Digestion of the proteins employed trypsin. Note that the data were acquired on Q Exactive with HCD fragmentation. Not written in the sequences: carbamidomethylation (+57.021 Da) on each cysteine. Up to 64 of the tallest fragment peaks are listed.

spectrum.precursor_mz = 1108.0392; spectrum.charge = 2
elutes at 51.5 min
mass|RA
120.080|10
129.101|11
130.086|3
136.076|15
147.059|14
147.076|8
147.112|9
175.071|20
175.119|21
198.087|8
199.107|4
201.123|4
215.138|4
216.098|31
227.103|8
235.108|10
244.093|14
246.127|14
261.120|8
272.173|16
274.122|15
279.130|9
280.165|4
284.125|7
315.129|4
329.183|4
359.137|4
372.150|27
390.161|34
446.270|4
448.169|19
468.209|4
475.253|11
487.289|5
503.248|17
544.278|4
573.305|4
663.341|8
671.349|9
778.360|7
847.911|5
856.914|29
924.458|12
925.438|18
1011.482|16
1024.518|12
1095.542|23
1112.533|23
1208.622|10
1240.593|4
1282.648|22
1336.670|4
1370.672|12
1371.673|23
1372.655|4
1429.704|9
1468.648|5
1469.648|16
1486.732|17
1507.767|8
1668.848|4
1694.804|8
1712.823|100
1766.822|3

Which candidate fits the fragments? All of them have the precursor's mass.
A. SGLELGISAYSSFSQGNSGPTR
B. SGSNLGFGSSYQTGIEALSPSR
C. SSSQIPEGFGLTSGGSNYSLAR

(C)

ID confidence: 99%
Identified fragments: immonium F = 120.080, immonium Y = 136.076, a2 = 147.076, b2 = 175.071, y1 = 175.119, int SQ-H2O = 198.087, int PE-CO = 199.107, int SL = 201.123, int LT = 215.138, int SQ = 216.098, int PE = 227.103, b3-H2O = 244.093, int PEG = 284.125, int SQI = 329.183, b4-H2O = 372.150, b4 = 390.161, y4 = 446.270, a5 = 475.253, b5 = 503.248, y17-H2O^2 = 847.911, y17^2 = 856.914, y9 = 924.458, y10 = 1011.482, y11 = 1112.533, y13 = 1282.648, y14 = 1429.704, y15 = 1486.732, y17-H2O = 1694.804, y17 = 1712.823